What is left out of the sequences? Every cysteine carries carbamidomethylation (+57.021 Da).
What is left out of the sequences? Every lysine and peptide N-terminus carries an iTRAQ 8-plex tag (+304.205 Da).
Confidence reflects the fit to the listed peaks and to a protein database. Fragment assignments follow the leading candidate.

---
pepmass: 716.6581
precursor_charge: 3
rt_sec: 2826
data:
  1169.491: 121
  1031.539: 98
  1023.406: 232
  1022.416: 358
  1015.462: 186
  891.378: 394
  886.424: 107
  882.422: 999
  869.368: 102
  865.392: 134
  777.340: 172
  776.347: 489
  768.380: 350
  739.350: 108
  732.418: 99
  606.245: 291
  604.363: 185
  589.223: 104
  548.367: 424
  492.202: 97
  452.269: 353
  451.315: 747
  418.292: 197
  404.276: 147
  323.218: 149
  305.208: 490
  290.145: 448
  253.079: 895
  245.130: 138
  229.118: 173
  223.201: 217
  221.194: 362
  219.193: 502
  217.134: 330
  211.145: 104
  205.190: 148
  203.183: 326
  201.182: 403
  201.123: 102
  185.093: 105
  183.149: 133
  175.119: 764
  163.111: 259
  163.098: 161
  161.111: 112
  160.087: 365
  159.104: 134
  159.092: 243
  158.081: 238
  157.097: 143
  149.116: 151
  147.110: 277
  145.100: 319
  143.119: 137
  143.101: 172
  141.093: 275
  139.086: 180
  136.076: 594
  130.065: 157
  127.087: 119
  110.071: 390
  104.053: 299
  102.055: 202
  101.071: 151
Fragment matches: 175.119 [y(1)]; 290.145 [y(2)]; 492.202 [y(4)]; 606.245 [y(5)]; 776.347 [y(7)]; 891.378 [y(8)]; 1022.416 [y(9)]; 1169.491 [y(10)]; 768.380 [b(4)]; 882.422 [b(5)]; 589.223 [y(5)-NH3]; 865.392 [b(5)-NH3]; 104.053 [Imm-M]
Top candidate: FSNDNPFMDGINSDDR
Assignment confidence: 99%
Elemental formula: C83[13C]7H134N25[15N]O33S
Calculated mass: 2146.9533 Da
Mass error: -0.4 ppm
Matched intensity: 28%
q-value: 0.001
Protein match: Fasciclin-2 (C7M84_001105, A0A3R7QIP8)
Position in protein: 339-354
Neutral mass: 2146.952 Da
Order not shown by the fragments: F1-D4, G10-I11, S13-D14

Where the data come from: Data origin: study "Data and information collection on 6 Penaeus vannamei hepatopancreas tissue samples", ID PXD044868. In terms of species, the sample is from Penaeus vannamei. Sample conditions: material: hepatopancreas; treatment: white spot syndrome virus infection; time: 12 h post infection. The proteins underwent trypsin digestion. Data were collected on Q Exactive HF.